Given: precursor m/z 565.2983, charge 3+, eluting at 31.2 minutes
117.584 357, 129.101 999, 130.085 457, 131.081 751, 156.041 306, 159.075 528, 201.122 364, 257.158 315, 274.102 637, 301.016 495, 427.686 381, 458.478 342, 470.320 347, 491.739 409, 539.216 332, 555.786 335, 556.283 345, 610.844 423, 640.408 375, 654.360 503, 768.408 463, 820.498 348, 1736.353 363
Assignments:
129.101	y1-H2O
130.085	y1-NH3
131.081	a2
159.075	b2
257.158	y2-H2O
274.102	b3
610.844	y12^2
654.360	y13^2
768.408	y15^2
Proposed sequence: SADLSPRPEPAGAGLQK
Confidence: probable
Mods: none
Error: -3.8 ppm
Explained intensity: 50%
Bonds covered: 4 of 16
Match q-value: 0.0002

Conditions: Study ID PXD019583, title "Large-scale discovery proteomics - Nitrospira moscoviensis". The analysed material came from Nitrospira moscoviensis. Conditions of this sample: run type: fraction series; strain: M-1; genome: NZ_CP011801.1; material: cells; medium: NOB mineral salts medium with nitrite; setting: membrane bioreactor, steady state; extract: soluble protein fraction, high pH reversed-phase fractionated; fraction: high pH fraction 6. Digest: trypsin. For these measurements the instrument was Q Exactive.